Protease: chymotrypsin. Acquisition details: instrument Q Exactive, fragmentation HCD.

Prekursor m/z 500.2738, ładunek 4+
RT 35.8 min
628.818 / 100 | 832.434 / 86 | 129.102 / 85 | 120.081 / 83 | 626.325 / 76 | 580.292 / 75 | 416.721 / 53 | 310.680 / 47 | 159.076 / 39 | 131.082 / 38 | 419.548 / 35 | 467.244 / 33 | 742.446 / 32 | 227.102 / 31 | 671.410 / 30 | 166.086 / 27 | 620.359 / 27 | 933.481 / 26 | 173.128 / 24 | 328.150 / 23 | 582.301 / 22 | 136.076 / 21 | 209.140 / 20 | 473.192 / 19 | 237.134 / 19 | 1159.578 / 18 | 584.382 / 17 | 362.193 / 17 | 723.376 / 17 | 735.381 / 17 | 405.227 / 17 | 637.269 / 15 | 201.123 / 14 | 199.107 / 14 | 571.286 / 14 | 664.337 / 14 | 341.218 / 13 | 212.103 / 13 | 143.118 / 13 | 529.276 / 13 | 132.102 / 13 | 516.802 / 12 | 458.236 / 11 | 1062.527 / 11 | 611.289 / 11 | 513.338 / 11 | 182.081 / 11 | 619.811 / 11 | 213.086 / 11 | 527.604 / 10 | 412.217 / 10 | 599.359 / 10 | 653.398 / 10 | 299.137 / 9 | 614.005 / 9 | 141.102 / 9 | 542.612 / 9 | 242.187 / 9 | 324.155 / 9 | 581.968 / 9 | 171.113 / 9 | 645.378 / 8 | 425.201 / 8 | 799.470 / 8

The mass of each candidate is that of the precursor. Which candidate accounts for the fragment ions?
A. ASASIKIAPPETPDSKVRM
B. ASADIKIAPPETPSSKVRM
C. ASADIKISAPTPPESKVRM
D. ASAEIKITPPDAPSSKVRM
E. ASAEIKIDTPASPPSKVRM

A, which is ASASIKIAPPETPDSKVRM.

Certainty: 99%
Interpreted peaks: 405.227 [y3 +VRM], 620.359 [y5 +SK], 310.680 [y5++], 735.381 [y6 +D], 832.434 [y7 +P], 416.721 [y7++], 933.481 [y8 +T], 467.244 [y8++], 1062.527 [y9 +E], 1159.578 [y10 +P], 580.292 [y10++], 628.818 [y11++ +P], 419.548 [y11+++], 664.337 [y12++ +A], 614.005 [y17+++], 159.076 [b2 +AS], 671.410 [b7], 742.446 [b8 +A], 458.236 [y8-H2O++], 571.286 [y10-H2O++], 619.811 [y11-H2O++], 212.103 [b3-H2O], 299.137 [b4-H2O], 412.217 [b5-H2O], 653.398 [b7-H2O], 131.082 [a2], 171.113 [int. TP-CO], 173.128 [int. SI-CO], 199.107 [int. TP], 201.123 [int. SI], 213.086 [int. PD], 227.102 [int. PE], 242.187 [int. IK], 324.155 [int. PPE], 328.150 [int. PET], 425.201 [int. PPET]